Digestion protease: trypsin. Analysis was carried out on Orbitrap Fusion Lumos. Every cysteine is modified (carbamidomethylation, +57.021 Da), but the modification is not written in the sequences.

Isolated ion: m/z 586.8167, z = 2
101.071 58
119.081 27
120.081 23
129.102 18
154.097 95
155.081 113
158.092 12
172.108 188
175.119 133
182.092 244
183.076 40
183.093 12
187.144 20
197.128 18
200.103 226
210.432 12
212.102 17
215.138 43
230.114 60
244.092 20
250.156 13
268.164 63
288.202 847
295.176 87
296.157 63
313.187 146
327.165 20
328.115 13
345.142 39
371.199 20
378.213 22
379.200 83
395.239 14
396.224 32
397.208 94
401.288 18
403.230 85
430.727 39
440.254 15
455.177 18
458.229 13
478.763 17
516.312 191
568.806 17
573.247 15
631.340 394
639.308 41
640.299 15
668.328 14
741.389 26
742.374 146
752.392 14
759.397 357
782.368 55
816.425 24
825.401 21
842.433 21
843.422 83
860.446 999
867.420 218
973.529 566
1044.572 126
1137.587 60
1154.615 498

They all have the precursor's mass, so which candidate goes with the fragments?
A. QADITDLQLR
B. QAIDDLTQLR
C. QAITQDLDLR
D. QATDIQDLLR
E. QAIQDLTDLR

C

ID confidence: very strong
Fragment matches:
101.071: a1
158.092: y1-NH3
172.108: a2
175.119: y1
182.092: b2-H2O
183.076: b2-NH3
183.093: b2-H2O M+1
187.144: internal-IT-CO
197.128: internal-IT-H2O
200.103: b2
212.102: internal-TQ-H2O
215.138: internal-IT
230.114: internal-TQ
244.092: internal-QD
288.202: y2
295.176: b3-H2O
296.157: b3-NH3
313.187: b3
345.142: internal-TQD
371.199: y6-H2O 2+
396.224: b4-H2O
397.208: b4-NH3
403.230: y3
430.727: y7 2+
516.312: y4
631.340: y5
639.308: b6-H2O
640.299: b6-NH3
741.389: y6-H2O
742.374: y6-NH3
752.392: b7-H2O
759.397: y6
842.433: y7-H2O
843.422: y7-NH3
860.446: y7
867.420: b8-H2O
973.529: y8
1044.572: y9